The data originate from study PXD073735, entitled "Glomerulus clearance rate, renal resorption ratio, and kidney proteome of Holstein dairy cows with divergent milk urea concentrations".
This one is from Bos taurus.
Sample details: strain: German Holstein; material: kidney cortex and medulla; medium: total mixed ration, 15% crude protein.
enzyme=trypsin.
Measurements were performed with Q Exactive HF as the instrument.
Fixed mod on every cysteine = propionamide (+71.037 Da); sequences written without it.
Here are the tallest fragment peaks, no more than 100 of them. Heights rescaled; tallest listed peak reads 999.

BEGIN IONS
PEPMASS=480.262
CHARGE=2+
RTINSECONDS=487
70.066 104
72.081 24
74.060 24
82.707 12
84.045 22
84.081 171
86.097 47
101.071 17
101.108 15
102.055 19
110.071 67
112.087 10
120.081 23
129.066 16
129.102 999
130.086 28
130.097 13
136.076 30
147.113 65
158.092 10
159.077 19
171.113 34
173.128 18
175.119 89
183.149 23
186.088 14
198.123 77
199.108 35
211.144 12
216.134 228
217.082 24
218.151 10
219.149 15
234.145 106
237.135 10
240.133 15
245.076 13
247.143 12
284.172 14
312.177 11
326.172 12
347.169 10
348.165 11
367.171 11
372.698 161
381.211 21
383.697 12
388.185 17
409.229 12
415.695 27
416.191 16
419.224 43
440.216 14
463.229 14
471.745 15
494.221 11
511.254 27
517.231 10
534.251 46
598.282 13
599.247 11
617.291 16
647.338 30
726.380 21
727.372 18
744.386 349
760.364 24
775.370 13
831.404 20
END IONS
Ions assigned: y(1)-H2O 129.10 | y(7) 744.39 | b(2) 216.13 | immonium K-NH3 84.08 | y(7)²⁺ 372.70 | y(2) 234.15 | immonium P 70.07 | b(2)-H2O 198.12 | y(1) 147.11 | immonium L/I 86.10 | y(5) 534.25 | y(4) 419.22 | b(2)-NH3 199.11 | y(6) 647.34 | y(1)-NH3 130.09 | internal PLDNA 511.25 | b(7) 726.38 | immonium K 101.11 | parent-NH3²⁺ 471.75 | internal PLDN 440.22 | internal PLDNAS 598.28 | internal PLD 326.17
Top candidate: SKPLDNASK
Chance of being right: 0.99
Not ruled out: nothing close
Bonds covered: 6 of 8
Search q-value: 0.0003
From protein: Syntaxin-binding protein 3 (STXBP3, A3KMZ0)
Protein's organism: Bos taurus